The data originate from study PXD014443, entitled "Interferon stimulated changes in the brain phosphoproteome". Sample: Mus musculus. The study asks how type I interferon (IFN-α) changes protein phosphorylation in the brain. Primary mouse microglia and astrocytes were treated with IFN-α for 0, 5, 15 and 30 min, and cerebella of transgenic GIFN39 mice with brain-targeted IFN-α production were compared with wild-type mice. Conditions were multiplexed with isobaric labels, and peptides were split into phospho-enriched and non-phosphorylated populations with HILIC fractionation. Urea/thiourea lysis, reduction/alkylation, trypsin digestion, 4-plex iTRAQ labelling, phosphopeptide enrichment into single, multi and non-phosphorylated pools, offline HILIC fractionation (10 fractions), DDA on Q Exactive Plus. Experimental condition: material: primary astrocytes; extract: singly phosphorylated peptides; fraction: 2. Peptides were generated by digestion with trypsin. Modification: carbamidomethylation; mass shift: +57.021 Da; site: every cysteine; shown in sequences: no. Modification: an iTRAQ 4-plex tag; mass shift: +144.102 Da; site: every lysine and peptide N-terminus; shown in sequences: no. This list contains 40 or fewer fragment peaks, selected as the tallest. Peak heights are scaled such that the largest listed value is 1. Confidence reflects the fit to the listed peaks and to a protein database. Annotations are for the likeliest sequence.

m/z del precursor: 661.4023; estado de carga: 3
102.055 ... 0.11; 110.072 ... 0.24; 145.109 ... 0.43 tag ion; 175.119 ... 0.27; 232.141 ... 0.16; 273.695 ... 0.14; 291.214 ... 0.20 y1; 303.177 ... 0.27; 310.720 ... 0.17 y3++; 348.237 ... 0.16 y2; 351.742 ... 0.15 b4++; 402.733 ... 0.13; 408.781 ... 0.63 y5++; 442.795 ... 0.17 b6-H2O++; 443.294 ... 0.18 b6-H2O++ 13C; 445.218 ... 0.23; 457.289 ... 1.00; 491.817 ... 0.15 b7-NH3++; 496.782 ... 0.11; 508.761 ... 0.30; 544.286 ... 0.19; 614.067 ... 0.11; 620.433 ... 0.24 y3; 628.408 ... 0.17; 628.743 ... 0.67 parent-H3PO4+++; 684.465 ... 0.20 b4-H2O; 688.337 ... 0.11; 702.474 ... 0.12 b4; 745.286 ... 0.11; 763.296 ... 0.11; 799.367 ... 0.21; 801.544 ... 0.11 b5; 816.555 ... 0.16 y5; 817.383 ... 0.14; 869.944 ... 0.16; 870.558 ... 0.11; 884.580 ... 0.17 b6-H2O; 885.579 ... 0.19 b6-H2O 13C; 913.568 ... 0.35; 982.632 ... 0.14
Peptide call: LKATVTPS[Phospho]PVKGK (prob. 0.98)
Modifications: phosphorylation on S8 | Elemental formula: C76[13C]12H157N20[15N]4O24P | Matched intensity: 46% | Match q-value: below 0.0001 | Protein match: Nuclear ubiquitous casein and cyclin-dependent kinase substrate 1 (Nucks1, Q80XU3) | Protein's organism: Mus musculus | Order not shown by the fragments: L1-T4, T6-S8, P9-V10